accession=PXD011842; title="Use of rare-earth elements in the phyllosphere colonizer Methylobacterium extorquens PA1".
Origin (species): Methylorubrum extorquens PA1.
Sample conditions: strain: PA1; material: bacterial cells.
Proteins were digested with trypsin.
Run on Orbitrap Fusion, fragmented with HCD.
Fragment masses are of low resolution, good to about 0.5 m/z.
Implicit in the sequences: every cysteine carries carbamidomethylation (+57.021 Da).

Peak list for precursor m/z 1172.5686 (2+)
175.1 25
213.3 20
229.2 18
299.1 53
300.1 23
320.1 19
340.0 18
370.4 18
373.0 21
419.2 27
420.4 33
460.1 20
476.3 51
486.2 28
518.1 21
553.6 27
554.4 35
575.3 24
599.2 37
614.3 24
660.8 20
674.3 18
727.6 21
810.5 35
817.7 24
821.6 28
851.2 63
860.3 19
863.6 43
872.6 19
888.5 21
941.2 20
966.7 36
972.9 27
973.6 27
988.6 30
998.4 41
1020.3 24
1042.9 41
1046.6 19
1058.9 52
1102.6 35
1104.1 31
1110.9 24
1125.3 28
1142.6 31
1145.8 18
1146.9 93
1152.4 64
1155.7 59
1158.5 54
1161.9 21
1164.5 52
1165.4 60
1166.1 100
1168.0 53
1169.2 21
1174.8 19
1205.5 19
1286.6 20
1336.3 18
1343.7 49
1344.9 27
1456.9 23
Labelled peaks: [(175.1, "y1 +R"), (419.2, "y3 +LM"), (476.3, "y4 +G"), (575.3, "y5 +V"), (988.6, "y8 +SYY"), (1102.6, "y9 +N"), (1286.6, "y11 +LA"), (1343.7, "y12 +G"), (1456.9, "y13 +I"), (1058.9, "y19 2+"), (229.2, "b2 +DI"), (486.2, "b5 +AAD"), (888.5, "b8 +LCE"), (860.3, "a8"), (973.6, "a9")]
Leading candidate: DIAADLCEIGLANSYYVGLMR (confidence 99%)
Molecular formula: C102H162N26O33S2; Theoretical neutral mass: 2343.1239 Da; Matched intensity: 21%; Backbone bonds with an ion: 11 of 20; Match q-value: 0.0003; Residues the ladder does not order: D1-I2, A3-D5, L6-E8, L11-A12, S14-Y16, L19-M20